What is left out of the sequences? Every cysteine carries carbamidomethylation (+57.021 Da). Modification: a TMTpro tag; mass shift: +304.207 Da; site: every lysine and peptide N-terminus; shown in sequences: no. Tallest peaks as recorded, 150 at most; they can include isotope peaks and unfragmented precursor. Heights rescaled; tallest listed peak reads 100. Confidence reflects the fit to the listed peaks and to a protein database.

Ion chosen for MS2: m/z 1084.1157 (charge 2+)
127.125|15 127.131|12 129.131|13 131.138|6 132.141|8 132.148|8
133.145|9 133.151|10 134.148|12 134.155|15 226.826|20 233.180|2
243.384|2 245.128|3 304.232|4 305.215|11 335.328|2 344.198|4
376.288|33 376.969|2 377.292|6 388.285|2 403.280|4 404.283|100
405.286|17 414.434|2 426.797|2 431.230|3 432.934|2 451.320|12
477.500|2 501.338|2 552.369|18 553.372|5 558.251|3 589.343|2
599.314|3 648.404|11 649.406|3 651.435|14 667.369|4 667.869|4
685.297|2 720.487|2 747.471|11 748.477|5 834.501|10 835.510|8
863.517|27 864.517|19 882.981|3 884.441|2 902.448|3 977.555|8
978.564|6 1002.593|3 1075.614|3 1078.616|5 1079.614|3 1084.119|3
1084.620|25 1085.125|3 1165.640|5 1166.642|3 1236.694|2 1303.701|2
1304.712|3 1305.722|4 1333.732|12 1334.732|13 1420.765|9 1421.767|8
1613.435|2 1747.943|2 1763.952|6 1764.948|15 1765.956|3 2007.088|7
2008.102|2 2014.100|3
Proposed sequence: VPFVSPASTNPDVTK (0.99)
Modified residues: only the fixed ones
Molecular formula: C86[13C]14H161N19[15N]4O29
Calculated mass: 2166.2182 Da
Mass error: -0.6 ppm
Share of listed intensity explained: 80%
Bond coverage: 13 of 14
Annotated peaks:
- b1, 404.28
- a1, 376.29
- y5, 863.52
- y5+i, 864.52
- y2, 552.37
- b1+i, 405.29
- reporter, 134.16
- reporter, 127.13
- y3, 651.44
- y10+i, 1334.73
- reporter, 129.13
- y10, 1333.73
- reporter, 127.13
- y1, 451.32
- reporter, 134.15
- b4, 747.47
- cleaved tag, 305.22
- b3, 648.40
- reporter, 133.15
- b5, 834.50
- y11, 1420.77
- reporter, 133.15
- reporter, 132.14
- reporter, 132.15
- y11+i, 1421.77
- b5+i, 835.51
- y6, 977.56
- y14, 1763.95
- y6+i, 978.56
- a1+i, 377.29
- reporter, 131.14
- y8, 1165.64
- b4+i, 748.48
- y2+i, 553.37
- y7, 1078.62
- y10(2+), 667.37
- y10(2+)+i, 667.87
- internal PFV, 344.20
- b10+i, 1305.72
- precursor(2+), 1084.12
- internal PFVS, 431.23
- precursor-17(2+), 1075.61
- y8+i, 1166.64
- y7+i, 1079.61
- b7, 1002.59
- internal PF, 245.13
- b3+i, 649.41
- b10, 1304.71
- b2, 501.34
- y9, 1236.69

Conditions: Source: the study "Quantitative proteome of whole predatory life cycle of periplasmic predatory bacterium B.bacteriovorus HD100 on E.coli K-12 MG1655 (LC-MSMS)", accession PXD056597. The sample analysed here came from Bdellovibrio bacteriovorus HD100. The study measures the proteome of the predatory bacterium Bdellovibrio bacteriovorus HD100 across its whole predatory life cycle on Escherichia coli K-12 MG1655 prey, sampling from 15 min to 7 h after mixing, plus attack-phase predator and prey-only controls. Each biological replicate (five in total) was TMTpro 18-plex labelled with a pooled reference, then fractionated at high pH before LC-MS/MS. Protein cleavage by trypsin. Acquisition was done on Orbitrap Fusion Lumos.